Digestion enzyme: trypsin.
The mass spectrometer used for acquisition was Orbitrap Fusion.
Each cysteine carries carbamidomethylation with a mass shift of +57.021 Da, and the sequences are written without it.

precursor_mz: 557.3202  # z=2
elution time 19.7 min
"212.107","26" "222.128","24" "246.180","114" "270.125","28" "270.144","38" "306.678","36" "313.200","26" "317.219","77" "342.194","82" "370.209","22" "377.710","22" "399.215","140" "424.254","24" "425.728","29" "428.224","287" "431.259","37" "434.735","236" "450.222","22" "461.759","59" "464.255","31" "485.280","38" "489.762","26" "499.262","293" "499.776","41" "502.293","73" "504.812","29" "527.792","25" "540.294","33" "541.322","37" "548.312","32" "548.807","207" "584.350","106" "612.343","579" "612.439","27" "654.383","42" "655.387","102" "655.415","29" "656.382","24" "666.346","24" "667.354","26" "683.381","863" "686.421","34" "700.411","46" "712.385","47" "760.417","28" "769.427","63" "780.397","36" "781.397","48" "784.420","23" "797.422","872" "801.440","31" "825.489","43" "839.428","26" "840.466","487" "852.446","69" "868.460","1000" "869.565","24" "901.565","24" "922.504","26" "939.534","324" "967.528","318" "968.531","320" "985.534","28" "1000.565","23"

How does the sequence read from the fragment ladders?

With m/z 557.3202 and charge 2+, the precursor has a neutral mass of 1112.626 Da.

y ions, from the C-terminus, starting at water plus a proton (19.018):
y2 246.180: +227.162 = a gap consistent with K + V
y3 317.219: +71.039 = A
y4 431.259: +114.040 = N
y5 502.293: +71.034 = A
y7 686.421: +184.128 = a gap consistent with A + L/I
y8 801.440: +115.019 = D
Last y ion to MH+: 312.19 = perhaps R + R

b ions, from the N-terminus, starting at a proton (1.007):
b? 313.200: +312.193 = perhaps R + R
b? 428.224: +115.024 = D
b? 499.262: +71.038 = A
b? 612.343: +113.081 = L/I
b? 683.381: +71.038 = A
b? 797.422: +114.041 = N
b? 868.460: +71.038 = A
b? 967.528: +99.068 = V
Step from the last b ion to MH+ less water: 128.09 = K

Partial sequence: (312.193 Da)DALANAVK. L = Leu or Ile.

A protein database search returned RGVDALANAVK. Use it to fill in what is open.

312.193 = RGV (calculated 312.191)
Calculated mass 1112.630 Da; observed 1112.626 Da.

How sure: 99%
Matched peaks:
- 246.180: y2
- 306.678: b6^2
- 313.200: b3
- 317.219: y3
- 342.194: b7^2
- 370.209: int ALAN
- 399.215: b8^2
- 425.728: b9-18^2
- 428.224: b4
- 431.259: y4
- 434.735: b9^2
- 499.262: b5
- 502.293: y5
- 548.312: parent-18^2
- 548.807: parent-17^2
- 584.350: a6
- 612.343: b6
- 655.387: a7
- 683.381: b7
- 686.421: y7
- 769.427: a8
- 780.397: b8-17
- 784.420: y8-17
- 797.422: b8
- 801.440: y8
- 840.466: a9
- 868.460: b9
- 939.534: a10
- 967.528: b10
- 968.531: b10 13C